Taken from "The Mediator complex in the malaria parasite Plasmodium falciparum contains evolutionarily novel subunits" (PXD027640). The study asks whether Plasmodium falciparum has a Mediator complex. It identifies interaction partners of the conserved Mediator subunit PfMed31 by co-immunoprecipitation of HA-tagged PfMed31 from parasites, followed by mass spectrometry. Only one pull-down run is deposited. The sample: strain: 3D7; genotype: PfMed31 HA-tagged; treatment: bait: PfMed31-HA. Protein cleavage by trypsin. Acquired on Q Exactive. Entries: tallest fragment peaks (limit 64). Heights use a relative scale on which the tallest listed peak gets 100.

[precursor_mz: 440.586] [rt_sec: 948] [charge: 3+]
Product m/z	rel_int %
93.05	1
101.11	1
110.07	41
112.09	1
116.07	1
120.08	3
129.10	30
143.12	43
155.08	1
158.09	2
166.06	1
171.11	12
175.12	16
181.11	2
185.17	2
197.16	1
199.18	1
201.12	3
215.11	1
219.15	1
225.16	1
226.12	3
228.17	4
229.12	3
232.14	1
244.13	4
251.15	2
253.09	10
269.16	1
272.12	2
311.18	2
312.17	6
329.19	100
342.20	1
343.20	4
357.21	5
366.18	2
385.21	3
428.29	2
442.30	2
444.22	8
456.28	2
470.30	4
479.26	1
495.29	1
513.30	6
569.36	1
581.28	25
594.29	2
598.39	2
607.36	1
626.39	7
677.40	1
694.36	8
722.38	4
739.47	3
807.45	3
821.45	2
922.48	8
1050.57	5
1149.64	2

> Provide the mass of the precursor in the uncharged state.
In daltons, 1318.736, from (m/z − 1.00728) × 3.

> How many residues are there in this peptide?
Its length is 12 residues.

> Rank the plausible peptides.
- GLVKDIIHDPGR: 95%

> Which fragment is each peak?
175.12 y(1) | 232.14 y(2) | 329.19 y(3) | 444.22 y(4) | 581.28 y(5) | 694.36 y(6) | 807.45 y(7) | 922.48 y(8) | 1050.57 y(9) | 1149.64 y(10) | 171.11 b(2) | 513.30 b(5) | 626.39 b(6) | 739.47 b(7) | 158.09 y(1)-NH3 | 215.11 y(2)-NH3 | 311.18 y(3)-H2O | 312.17 y(3)-NH3 | 495.29 b(5)-H2O | 143.12 a(2) | 598.39 a(6) | 155.08 PG internal | 201.12 DI-CO internal | 228.17 VK internal | 229.12 DI internal | 244.13 KD internal | 251.15 IH internal | 253.09 HD internal | 342.20 DII internal | 343.20 VKD internal | 357.21 KDI internal | 366.18 IHD internal | 456.28 LVKD internal | 470.30 KDII internal | 479.26 DIIH internal | 101.11 immonium K | 110.07 immonium H | 112.09 immonium R-NH3

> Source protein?
60S ribosomal protein L2 (PF3D7_0516900, Q8I3T9), residues 43 to 54.

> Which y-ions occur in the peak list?
y1, y2, y3, y4, y5, y6, y7, y8, y9 and y10.

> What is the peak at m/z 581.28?
It is y(5) at m/z 581.28: the last 5 residues (HDPGR), charge 1+.

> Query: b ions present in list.
b2, b5, b6 and b7.